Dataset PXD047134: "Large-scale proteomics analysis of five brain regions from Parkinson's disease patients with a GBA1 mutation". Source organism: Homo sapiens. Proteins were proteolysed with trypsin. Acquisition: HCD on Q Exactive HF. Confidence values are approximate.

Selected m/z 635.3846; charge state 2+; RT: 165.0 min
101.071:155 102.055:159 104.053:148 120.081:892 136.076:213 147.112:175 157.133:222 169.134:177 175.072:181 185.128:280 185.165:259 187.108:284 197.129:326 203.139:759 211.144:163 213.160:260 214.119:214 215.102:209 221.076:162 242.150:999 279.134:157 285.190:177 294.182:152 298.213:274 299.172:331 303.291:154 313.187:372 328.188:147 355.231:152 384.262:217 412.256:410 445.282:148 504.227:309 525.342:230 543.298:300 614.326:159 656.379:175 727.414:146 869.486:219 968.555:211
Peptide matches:
1) GAIIGLMVGGVVIA (99%)
Theoretical neutral mass: 1268.7526 Da
Mass error: +1.6 ppm
Cleavages seen: 8 of 13
Protein match: Amyloid-beta precursor protein (APP, P05067)
Protein positions: 700-713
Protein's organism: Homo sapiens
Peptide ends: one end was not made by the enzyme
Annotated peaks: 203.139 [y2], 242.150 [b3], 355.231 [b4], 412.256 [b5], 525.342 [b6], 656.379 [b7], 869.486 [b10], 968.555 [b11], 185.128 [y2-H2O], 101.071 [a2], 384.262 [a5], 214.119 [internal VGG], 298.213 [internal AII], 313.187 [internal VGGV], 104.053 [M immonium]